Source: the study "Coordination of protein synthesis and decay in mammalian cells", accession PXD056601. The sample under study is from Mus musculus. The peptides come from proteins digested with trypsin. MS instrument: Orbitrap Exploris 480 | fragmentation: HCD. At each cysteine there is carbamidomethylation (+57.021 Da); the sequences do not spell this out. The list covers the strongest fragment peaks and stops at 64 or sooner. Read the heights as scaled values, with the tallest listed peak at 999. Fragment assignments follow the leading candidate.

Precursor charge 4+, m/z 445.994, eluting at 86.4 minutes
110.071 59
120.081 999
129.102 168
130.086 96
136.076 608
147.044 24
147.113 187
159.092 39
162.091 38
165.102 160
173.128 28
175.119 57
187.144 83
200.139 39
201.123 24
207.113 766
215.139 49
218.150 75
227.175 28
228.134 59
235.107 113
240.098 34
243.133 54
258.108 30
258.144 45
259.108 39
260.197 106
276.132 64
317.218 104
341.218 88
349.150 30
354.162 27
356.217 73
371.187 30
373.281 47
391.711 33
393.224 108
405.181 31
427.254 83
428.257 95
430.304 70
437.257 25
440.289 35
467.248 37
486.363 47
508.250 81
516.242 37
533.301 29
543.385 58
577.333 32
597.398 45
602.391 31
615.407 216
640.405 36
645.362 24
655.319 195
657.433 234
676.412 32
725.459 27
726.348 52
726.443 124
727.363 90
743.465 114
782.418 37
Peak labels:
- 147.113: y1+
- 645.362: y5+
- 782.418: y6+
- 391.711: y6++
- 533.301: y9++
- 516.242: b5+
- 129.102: y1-H2O+
- 130.086: y1-NH3+
- 258.144: y2-H2O+
- 110.071: imm. H
What it could be:
  SNKGELSGLLHQLQEK | very likely, 90%
Molecular formula: C76H129N23O26 | Calculated mass: 1779.9479 Da | Protein: Kinectin (Ktn1, Q61595) | Residues: 325-340
Likely interfering peptide: SFNLIVAK (2+), giving y2+ 218.150, b2+ 235.107, y3+ 317.218, b3+ 349.150, y4+ 430.304, y5+ 543.385, y6+ 657.433